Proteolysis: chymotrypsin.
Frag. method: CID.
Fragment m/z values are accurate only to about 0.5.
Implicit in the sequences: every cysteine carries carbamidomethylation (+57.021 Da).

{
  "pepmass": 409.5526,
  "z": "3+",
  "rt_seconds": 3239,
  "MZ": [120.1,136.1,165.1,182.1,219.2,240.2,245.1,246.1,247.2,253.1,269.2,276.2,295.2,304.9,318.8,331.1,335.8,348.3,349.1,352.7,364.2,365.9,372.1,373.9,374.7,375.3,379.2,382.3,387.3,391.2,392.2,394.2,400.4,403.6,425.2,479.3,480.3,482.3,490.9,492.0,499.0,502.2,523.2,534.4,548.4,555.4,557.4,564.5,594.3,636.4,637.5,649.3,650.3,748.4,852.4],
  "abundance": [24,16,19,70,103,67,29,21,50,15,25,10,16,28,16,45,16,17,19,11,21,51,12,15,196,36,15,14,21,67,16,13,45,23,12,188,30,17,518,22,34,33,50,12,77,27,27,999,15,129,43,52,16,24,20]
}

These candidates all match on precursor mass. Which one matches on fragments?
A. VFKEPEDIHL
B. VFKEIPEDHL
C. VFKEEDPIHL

Choice C (VFKEEDPIHL).

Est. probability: 99%
Peaks accounted for: 120.1 immonium F, 219.2 a2, 240.2 y4^2, 247.2 b2, 269.2 y2, 364.2 y3-18, 374.7 b6^2, 375.3 b3, 479.3 y4, 480.3 y4+i, 490.9 y8^2, 548.4 b9^2, 564.5 y9^2, 748.4 b6